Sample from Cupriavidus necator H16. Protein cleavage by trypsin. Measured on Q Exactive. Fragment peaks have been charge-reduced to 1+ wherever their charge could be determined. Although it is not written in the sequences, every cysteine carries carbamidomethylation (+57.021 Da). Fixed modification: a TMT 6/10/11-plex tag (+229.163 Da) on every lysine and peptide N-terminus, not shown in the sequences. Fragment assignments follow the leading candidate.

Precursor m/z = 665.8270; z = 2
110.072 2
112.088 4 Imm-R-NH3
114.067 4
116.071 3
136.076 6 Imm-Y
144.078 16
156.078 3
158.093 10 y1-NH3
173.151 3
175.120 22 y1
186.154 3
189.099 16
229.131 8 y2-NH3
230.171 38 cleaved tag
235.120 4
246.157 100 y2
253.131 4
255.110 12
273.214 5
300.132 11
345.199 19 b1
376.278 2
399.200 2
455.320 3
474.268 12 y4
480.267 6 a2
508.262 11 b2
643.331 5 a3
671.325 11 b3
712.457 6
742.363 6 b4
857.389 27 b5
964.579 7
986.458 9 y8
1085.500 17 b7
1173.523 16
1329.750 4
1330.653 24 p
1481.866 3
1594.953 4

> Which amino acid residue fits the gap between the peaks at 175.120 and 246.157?
gap=71.037; residue=alanine (A); residue mass=71.037

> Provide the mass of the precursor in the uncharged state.
1329.639 Da, found by subtracting 1.00728 from the m/z and multiplying the difference by 2.

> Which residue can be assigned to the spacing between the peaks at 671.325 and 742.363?
Subtraction gives 71.038, which matches the residue mass of alanine (A) (71.037).

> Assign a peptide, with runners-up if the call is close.
DYYADLDAR, 99%

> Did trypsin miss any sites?
Zero missed sites.

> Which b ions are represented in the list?
b1, b2, b3, b4, b5 and b7.

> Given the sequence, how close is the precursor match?
We calculate m/z 665.8275, so the error is -0.7 ppm.